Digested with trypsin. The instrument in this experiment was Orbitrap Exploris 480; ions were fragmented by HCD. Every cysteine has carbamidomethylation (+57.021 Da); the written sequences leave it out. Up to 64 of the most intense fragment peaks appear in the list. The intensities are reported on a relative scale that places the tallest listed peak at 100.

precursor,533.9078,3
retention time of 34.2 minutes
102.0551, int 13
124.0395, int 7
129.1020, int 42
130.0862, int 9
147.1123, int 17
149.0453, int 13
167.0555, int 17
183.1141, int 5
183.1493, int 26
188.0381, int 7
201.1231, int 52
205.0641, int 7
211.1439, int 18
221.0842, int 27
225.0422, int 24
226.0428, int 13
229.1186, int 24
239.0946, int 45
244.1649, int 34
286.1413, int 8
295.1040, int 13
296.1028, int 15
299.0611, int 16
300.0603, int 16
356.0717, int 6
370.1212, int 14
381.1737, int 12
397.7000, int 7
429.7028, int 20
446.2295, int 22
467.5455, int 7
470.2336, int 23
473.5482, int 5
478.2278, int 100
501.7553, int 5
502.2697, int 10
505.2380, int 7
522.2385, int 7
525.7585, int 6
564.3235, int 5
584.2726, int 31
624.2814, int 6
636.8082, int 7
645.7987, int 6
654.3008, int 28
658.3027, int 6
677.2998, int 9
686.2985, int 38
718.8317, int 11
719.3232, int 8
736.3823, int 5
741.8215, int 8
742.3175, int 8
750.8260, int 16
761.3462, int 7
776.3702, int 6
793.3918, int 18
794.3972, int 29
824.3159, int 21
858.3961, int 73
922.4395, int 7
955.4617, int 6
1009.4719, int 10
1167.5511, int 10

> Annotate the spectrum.
147.1123 y1, 564.3235 y4, 736.3823 y6, 793.3918 y7, 922.4395 y8, 1009.4719 y9, 505.2380 y9++, 1167.5511 y11, 584.2726 y11++, 686.2985 y13++, 750.8260 y14++, 229.1186 b2, 286.1413 b3, 129.1020 y1-H2O, 130.0862 y1-NH3, 776.3702 y7-NH3, 654.3008 y13-CH4SO++, 677.2998 y13-H2O++, 741.8215 y14-H2O++, 742.3175 y14-NH3++, 201.1231 a2, 102.0551 immonium E

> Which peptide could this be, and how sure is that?
VEGM[Oxidation]GTSEGGDRFNK - very strong, 99%

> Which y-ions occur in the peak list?
y1, y4, y6, y7, y8, y9, y11, y13 and y14.